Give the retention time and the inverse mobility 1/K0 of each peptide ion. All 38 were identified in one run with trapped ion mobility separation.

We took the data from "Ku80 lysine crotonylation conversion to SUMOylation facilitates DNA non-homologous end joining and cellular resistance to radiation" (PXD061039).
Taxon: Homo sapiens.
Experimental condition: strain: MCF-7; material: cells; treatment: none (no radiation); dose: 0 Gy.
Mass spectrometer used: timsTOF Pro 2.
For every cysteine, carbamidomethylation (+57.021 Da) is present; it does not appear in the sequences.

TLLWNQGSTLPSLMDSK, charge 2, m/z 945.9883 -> 1/K0 1.164, RT 67.7 min
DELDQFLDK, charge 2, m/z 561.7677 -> 1/K0 0.887, RT 46.4 min
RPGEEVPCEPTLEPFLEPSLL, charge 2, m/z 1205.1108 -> 1/K0 1.281, RT 81.3 min
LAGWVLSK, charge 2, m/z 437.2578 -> 1/K0 0.796, RT 32.7 min
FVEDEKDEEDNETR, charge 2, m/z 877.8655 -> 1/K0 1.084, RT 6.6 min
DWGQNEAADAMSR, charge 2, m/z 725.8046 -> 1/K0 0.990, RT 26.2 min
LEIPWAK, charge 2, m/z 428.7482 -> 1/K0 0.803, RT 42.3 min
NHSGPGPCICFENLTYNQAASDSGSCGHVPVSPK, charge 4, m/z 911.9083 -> 1/K0 1.073, RT 41.6 min
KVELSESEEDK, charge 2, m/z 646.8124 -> 1/K0 0.953, RT 5.5 min
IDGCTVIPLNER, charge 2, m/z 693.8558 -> 1/K0 0.984, RT 34.1 min
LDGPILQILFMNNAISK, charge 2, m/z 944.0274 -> 1/K0 1.170, RT 84.9 min
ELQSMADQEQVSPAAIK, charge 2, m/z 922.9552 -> 1/K0 1.111, RT 32.1 min
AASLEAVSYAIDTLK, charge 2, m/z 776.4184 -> 1/K0 1.120, RT 65.3 min
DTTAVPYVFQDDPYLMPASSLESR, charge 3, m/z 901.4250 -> 1/K0 1.009, RT 79.5 min
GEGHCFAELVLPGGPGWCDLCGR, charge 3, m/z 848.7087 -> 1/K0 0.953, RT 66.7 min
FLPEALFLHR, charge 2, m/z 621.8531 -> 1/K0 1.001, RT 54.3 min
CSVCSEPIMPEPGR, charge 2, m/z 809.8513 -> 1/K0 1.007, RT 27.2 min
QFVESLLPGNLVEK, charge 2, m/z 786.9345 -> 1/K0 1.074, RT 63.2 min
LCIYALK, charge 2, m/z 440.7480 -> 1/K0 0.811, RT 32.5 min
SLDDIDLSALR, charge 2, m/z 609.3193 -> 1/K0 0.910, RT 53.3 min
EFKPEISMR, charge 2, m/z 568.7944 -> 1/K0 0.926, RT 20.6 min
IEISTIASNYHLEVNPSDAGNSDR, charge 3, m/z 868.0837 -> 1/K0 0.962, RT 51.8 min
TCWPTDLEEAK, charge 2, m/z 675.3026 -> 1/K0 0.958, RT 32.7 min
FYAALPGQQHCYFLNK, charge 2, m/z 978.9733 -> 1/K0 1.193, RT 42.5 min
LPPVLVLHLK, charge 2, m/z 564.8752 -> 1/K0 0.951, RT 48.6 min
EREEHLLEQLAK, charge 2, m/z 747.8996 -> 1/K0 1.058, RT 21.1 min
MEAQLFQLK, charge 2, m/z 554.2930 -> 1/K0 0.894, RT 42.0 min
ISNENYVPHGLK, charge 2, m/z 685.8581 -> 1/K0 1.002, RT 14.8 min
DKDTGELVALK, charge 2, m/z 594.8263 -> 1/K0 0.919, RT 18.4 min
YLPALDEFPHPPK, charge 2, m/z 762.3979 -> 1/K0 1.094, RT 46.4 min
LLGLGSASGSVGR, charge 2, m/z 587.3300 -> 1/K0 0.928, RT 30.3 min
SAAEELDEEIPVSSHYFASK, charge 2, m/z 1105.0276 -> 1/K0 1.242, RT 47.6 min
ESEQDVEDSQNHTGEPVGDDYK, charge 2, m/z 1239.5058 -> 1/K0 1.222, RT 12.2 min
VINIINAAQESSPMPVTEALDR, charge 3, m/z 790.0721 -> 1/K0 0.946, RT 69.5 min
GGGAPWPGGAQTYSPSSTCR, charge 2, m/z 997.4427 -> 1/K0 1.136, RT 28.1 min
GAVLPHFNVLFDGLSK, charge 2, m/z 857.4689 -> 1/K0 1.145, RT 68.5 min
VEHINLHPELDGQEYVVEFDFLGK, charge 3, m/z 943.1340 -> 1/K0 1.053, RT 72.1 min
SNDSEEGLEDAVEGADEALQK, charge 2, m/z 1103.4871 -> 1/K0 1.188, RT 55.4 min